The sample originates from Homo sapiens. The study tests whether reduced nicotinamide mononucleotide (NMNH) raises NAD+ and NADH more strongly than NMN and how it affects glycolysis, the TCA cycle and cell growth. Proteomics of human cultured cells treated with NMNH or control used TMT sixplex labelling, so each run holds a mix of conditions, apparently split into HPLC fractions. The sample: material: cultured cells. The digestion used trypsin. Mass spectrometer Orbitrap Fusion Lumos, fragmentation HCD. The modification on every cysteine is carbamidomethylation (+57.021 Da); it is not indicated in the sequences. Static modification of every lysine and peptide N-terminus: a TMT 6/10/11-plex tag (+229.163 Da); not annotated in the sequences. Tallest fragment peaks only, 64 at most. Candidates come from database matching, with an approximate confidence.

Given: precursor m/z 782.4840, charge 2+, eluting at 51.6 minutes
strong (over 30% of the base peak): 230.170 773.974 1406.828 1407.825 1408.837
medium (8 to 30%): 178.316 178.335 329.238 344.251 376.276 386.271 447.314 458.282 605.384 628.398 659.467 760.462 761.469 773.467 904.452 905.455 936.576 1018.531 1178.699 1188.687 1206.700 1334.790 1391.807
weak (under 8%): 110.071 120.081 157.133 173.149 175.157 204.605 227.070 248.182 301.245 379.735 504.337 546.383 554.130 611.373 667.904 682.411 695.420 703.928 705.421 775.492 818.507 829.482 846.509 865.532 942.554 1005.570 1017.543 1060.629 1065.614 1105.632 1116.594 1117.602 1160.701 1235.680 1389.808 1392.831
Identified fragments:
376.276 → y1
504.337 → y2
605.384 → y3
865.532 → y5
936.576 → y6
1065.614 → y7
1178.699 → y8
386.271 → b1
628.398 → b3
846.509 → b5
1060.629 → b7
1188.687 → b8
1160.701 → y8-H2O
611.373 → b3-NH3
682.411 → b4-NH3
829.482 → b5-NH3
942.554 → b6-NH3
818.507 → a5
773.467 → precursor-H2O++
773.974 → precursor-NH3++
120.081 → immonium F
230.170 → intact tag
Matches:
  RLEAFLTQK 0.99
Modifications: only the fixed ones | Formula: C66[13C]8H124N16[15N]2O18 | Calculated mass: 1562.9550 Da | Precursor mass error: -1.0 ppm | Bond coverage: 8 of 8 | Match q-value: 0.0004 | Observed mass: 1562.953 Da | Stretches of unproven order: none
Probably mixed in: VETTEDLVAK (2+, m/z 781.95): y2 447.314, b2 458.282, y3 546.383, y4 659.467, b6 904.452, y8 1105.632, b8 1116.594